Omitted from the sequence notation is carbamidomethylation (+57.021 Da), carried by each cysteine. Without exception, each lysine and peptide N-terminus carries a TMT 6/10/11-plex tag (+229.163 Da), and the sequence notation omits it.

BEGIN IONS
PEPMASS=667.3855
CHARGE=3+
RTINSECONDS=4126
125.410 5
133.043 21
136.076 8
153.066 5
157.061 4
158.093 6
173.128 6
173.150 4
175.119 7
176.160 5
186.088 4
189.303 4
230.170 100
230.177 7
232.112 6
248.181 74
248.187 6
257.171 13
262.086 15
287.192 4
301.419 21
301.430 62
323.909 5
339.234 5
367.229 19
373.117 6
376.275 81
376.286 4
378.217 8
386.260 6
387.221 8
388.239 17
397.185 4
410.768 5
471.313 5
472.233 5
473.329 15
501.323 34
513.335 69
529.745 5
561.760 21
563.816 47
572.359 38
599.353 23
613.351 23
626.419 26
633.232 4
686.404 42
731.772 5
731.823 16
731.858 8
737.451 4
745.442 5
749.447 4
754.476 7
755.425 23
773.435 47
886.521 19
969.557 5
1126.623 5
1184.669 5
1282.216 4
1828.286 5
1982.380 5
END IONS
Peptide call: GTIANSLTCVQLHK [99%]
PTMs: only the fixed ones; Explained intensity: 55%; Backbone bonds with an ion: 11 of 13; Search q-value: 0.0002; Source protein: Disco interacting protein 2 homolog C (Dip2c, E9PWR4); Measured neutral mass: 1999.135 Da
Assigned peaks: 230.170 whole tag; 376.275 y1; 513.335 y2; 773.435 b6; 686.404 b5; 572.359 b4; 501.323 b3; 626.419 y3; 755.425 b6-H2O; 133.043 imm. C(cam); 886.521 b7; 388.239 b2; 473.329 a3; 262.086 internal-TC; 257.171 y2 2+; 754.476 y4; 158.093 internal-AN-CO; 969.557 b8-H2O; 745.442 a6; 186.088 internal-AN; 737.451 y4-NH3; 287.192 b1

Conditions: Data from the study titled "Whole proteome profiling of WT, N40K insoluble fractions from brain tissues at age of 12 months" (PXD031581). Organism of origin: Mus musculus. Conditions of this sample: run type: fraction series; material: hippocampus; time: 12 months of age; extract: RIPA-insoluble fraction (8 M urea, 2% SDS); tmt mix: wild type and N40K transgenic; fraction: 25. Digested with trypsin. Peptides were fragmented with HCD and the spectra were recorded on Q Exactive HF.